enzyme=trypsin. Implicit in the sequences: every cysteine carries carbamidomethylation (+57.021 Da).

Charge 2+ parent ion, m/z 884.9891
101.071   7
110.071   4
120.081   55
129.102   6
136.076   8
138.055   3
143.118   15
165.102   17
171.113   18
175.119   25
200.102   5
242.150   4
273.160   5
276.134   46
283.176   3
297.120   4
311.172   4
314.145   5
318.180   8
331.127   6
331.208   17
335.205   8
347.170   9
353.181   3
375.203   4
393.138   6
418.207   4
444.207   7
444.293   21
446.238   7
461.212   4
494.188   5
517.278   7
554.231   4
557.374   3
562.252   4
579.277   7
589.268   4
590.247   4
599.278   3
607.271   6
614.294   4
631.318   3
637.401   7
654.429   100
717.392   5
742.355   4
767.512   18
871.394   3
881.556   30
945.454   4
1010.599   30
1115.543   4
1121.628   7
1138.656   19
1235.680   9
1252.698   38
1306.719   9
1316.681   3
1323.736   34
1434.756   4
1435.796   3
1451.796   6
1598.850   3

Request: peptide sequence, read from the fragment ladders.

Precursor at m/z 884.9891 and 2+, hence neutral mass 1767.964 Da.

From a start of water plus a proton (19.018), the y ions read from the C-terminal end:
y1 175.119: +156.101 = R
y? 331.208: +156.089 = possibly R, or G + V (order not shown)
y? 444.293: +113.085 = L/I
y? 557.374: +113.081 = L/I
y? 654.429: +97.055 = P
y? 767.512: +113.083 = L/I
y? 881.556: +114.044 = N
y? 1010.599: +129.043 = E
y? 1138.656: +128.057 = Q
y? 1252.698: +114.042 = N
y? 1323.736: +71.038 = A
y? 1451.796: +128.060 = Q
y? 1598.850: +147.054 = F
Mass difference, last y ion to MH+: 170.12 = possibly A + V, or G + L/I (order not shown)

b series, N-terminal end first, starting from the mass of a proton (1.007):
b2 171.113: +170.106 = possibly A + V, or G + L/I (order not shown)
b3 318.180: +147.067 = F
b4 446.238: +128.058 = Q
b5 517.278: +71.040 = A
b6 631.318: +114.040 = N
b? 1115.543: +484.225 = unidentified residues

These steps get as far as (170.106 Da)FQANQENLPLL(156.089 Da)R, leaving the gaps open. Mass does not tell L from I, so L stands for either.

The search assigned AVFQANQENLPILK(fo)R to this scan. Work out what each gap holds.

AV accounts for the 170.106 gap (calc. 170.106).
K(fo) accounts for the 156.089 gap (calc. 156.090).
Peptide mass: 1767.963 Da (calculated).

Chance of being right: 0.90
Assignments: y1 = 175.119; y2 = 331.208; y3 = 444.293; y4 = 557.374; y5 = 654.429; y6 = 767.512; y7 = 881.556; y8 = 1010.599; y9 = 1138.656; y10 = 1252.698; y11 = 1323.736; y12 = 1451.796; y13 = 1598.850; b2 = 171.113; b3 = 318.180; b4 = 446.238; b5 = 517.278; b6 = 631.318; b10 = 1115.543; y5-17 = 637.401; y9-17 = 1121.628; y10-17 = 1235.680; y11-17 = 1306.719; y12-17 = 1434.756; y12-18^2+ = 717.392; b6-17 = 614.294; b7-17 = 742.355; b8-17 = 871.394; a2 = 143.118; int. QA = 200.102; int. FQ = 276.134; int. QAN = 314.145; int. FQA = 347.170; int. VFQ = 375.203; int. FQAN = 461.212; immonium Q = 101.071; immonium F = 120.081